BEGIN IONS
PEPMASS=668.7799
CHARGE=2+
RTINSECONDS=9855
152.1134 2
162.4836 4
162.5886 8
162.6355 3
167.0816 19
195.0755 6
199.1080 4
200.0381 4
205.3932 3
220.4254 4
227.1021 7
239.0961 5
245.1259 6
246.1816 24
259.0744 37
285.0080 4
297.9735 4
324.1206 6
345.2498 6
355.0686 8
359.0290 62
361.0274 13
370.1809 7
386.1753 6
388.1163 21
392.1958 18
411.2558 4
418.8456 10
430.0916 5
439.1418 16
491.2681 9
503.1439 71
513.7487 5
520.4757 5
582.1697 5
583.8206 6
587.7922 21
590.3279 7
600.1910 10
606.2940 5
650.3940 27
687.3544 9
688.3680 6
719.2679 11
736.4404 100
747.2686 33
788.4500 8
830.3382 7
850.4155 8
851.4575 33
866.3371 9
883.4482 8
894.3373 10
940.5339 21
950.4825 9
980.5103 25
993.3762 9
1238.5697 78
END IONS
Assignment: (ac)-S(ph)M(ox)EDPFFVVK, 99%
PTMs: acetylation on the N-terminus, phosphorylation on S1 and oxidation on M2
Calculated mass: 1335.5458 Da
Precursor mass error: -0.4 ppm
Share of listed intensity explained: 40%
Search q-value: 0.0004
Precursor neutral mass: 1335.545 Da
Order not shown by the fragments: S1-M2, E3-D4, P5-F7, V9-K10
Ions assigned: 246.1816: y2; 345.2498: y3; 736.4404: y6; 980.5103: y8; 259.0744: b2-H3PO4; 388.1163: b3-H3PO4; 503.1439: b4-H3PO4; 747.2686: b6-H3PO4; 894.3373: b7-H3PO4; 392.1958: int(PFF); 491.2681: int(PFFV)

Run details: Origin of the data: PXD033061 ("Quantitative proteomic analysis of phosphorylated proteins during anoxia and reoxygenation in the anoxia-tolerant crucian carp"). The sample originates from Carassius carassius. Recorded for this sample: material: brain; extract: phosphopeptides (TiO2 enrichment). Proteolysis: trypsin. Run on Q Exactive.